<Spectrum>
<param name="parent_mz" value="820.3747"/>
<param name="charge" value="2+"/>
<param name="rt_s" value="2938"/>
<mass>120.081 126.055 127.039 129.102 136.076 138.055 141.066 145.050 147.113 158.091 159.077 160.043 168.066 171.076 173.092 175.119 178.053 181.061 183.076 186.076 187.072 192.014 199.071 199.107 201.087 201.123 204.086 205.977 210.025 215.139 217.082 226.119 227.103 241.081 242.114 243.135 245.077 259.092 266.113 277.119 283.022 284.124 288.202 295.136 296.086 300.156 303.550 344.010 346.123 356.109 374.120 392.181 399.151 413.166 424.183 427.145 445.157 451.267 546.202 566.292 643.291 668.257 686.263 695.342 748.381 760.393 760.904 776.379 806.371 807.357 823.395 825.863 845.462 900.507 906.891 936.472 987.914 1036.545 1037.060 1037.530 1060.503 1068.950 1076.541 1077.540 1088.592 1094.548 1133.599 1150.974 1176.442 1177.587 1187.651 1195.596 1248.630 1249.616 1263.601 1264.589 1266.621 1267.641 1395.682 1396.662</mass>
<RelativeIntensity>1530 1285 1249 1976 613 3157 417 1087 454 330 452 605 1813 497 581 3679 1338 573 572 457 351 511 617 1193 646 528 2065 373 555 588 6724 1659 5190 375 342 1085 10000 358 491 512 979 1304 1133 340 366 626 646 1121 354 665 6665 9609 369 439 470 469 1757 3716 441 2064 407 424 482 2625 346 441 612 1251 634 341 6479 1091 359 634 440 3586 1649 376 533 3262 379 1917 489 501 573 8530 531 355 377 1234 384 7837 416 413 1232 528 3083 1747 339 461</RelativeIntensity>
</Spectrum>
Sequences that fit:
  DEEATGTIQEDYLR - 99%
Monoisotopic mass: 1638.7373 Da
Error: -1.5 ppm
Observed mass: 1638.735 Da
Ions assigned: {"b2": 245.08, "DYL internal": 392.18, "y9": 1094.55, "y10": 1195.60, "a2": 217.08, "b3": 374.12, "y6": 823.40, "y3": 451.27, "y1": 175.12, "y7": 936.47, "y8": 1037.53, "y11": 1266.62, "y5": 695.34, "y4": 566.29, "b4": 445.16, "y10-H2O": 1177.59, "y2": 288.20, "b3-H2O": 356.11, "EA internal": 201.09, "y6-NH3": 806.37, "Y immonium": 136.08, "TI internal": 215.14, "AT internal": 173.09, "EA-H2O internal": 183.08, "y9-H2O iso1": 1077.54, "y9-H2O": 1076.54, "b7-H2O": 686.26, "b4-H2O": 427.15, "TG internal": 159.08, "b5": 546.20, "TG-H2O internal": 141.07, "y11-H2O": 1248.63, "y11-NH3": 1249.62, "EE-H2O internal": 241.08, "EE internal": 259.09, "a3": 346.12, "y12": 1395.68, "y1-NH3": 158.09}

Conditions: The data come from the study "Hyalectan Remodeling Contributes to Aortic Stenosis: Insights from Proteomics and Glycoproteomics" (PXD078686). In terms of species, the sample is from Homo sapiens. Sample details: material: aortic valve leaflet; extract: 4 M guanidine hydrochloride extract (core matrisome), deglycosylated. Digestion of the proteins employed trypsin. Measured on Q Exactive HF (HCD).